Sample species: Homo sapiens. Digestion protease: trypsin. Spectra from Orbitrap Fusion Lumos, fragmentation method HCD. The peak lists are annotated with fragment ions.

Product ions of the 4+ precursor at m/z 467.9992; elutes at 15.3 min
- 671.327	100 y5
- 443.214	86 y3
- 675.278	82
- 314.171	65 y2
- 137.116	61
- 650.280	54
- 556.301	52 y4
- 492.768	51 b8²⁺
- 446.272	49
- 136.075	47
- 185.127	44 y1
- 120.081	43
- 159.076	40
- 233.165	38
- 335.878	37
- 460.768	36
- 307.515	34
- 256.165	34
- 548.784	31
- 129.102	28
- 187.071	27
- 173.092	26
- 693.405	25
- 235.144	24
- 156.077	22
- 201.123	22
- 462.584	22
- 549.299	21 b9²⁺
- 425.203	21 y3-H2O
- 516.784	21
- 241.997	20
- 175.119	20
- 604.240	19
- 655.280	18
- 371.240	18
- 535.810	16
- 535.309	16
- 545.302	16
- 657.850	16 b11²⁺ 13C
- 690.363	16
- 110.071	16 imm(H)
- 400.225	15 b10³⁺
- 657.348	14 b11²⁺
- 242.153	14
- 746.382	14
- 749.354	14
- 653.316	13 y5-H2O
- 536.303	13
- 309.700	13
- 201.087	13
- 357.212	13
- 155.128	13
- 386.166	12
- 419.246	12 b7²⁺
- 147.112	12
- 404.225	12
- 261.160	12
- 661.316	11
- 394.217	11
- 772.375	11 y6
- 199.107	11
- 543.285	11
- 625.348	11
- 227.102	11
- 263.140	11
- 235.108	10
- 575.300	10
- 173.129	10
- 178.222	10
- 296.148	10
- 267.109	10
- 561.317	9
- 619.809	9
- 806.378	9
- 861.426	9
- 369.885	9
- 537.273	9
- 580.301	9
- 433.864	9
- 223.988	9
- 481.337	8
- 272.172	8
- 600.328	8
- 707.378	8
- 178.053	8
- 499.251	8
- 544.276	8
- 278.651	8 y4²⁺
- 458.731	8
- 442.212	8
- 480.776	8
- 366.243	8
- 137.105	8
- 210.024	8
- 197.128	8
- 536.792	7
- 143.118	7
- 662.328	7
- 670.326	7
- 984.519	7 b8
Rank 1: LK(+8.01)NK(+8.01)HEAM(+15.99)ITDLEER(+10.01) (95%)
Theoretical neutral mass: 1867.9672 Da
Error: +0.3 ppm
Matched intensity: 27%
Protein's organism: Homo sapiens
Measured neutral mass: 1867.968 Da
Residues the ladder does not order: L1-A7